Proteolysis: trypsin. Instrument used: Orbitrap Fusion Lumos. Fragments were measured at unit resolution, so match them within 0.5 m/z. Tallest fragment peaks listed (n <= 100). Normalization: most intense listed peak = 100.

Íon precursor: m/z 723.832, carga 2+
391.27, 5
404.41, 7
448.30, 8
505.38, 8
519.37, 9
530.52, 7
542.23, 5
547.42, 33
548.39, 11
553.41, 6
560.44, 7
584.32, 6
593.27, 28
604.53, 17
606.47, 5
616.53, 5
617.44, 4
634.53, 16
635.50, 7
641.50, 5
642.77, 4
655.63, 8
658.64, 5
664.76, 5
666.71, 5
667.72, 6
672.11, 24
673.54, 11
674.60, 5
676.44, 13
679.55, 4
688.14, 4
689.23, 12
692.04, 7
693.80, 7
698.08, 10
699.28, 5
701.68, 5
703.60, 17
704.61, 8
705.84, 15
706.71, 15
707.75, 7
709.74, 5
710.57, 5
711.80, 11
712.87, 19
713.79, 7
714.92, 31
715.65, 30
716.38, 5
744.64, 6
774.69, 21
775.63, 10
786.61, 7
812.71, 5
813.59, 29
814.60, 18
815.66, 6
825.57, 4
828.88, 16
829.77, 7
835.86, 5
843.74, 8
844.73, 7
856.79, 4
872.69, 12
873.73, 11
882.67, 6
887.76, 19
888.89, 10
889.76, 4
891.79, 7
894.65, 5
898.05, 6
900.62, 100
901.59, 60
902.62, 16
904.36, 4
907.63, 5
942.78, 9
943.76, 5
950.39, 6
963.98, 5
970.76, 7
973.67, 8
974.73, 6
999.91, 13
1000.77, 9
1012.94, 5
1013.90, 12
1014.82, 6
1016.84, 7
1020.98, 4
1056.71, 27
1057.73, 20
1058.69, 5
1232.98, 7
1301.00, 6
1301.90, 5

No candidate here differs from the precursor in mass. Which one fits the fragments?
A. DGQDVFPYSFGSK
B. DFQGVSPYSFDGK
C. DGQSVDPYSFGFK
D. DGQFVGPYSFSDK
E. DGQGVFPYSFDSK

Which one? B, DFQGVSPYSFDGK.

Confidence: very strong, 99%
Matched peaks: 553.41 = y5, 813.59 = y7, 900.62 = y8, 1056.71 = y10, 391.27 = b3, 448.30 = b4, 547.42 = b5, 634.53 = b6, 894.65 = b8, 882.67 = y8-H2O, 616.53 = b6-H2O, 519.37 = a5, 606.47 = a6, 714.92 = prec-H2O^2, 548.39 = b5 13C, 635.50 = b6 13C, 814.60 = y7 13C, 901.59 = y8 13C, 1057.73 = y10 13C